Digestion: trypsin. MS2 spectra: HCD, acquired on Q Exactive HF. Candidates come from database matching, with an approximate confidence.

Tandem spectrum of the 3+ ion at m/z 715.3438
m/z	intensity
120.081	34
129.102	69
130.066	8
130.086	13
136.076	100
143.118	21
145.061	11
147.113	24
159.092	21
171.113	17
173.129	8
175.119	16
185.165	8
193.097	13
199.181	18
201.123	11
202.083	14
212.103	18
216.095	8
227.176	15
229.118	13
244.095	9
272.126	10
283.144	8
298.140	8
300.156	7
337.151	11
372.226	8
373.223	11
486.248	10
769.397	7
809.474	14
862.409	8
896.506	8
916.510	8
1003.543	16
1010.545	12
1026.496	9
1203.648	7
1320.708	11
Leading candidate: SGGYSGWEPNVNSPILHAMK [90%]
Monoisotopic mass: 2143.0157 Da; Share of listed intensity explained: 48%; Backbone bonds with an ion: 8 of 19; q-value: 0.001; Precursor neutral mass: 2143.010 Da; Order not shown by the fragments: S1-G2, Y4-E8, P9-V11, P14-L16, H17-M19
Peaks accounted for: 147.113 is y1; 486.248 is y4; 809.474 is y7; 896.506 is y8; 1010.545 is y9; 1320.708 is y12; 145.061 is b2; 202.083 is b3; 129.102 is y1-H2O; 130.086 is y1-NH3; 136.076 is Y immonium; 159.092 is W immonium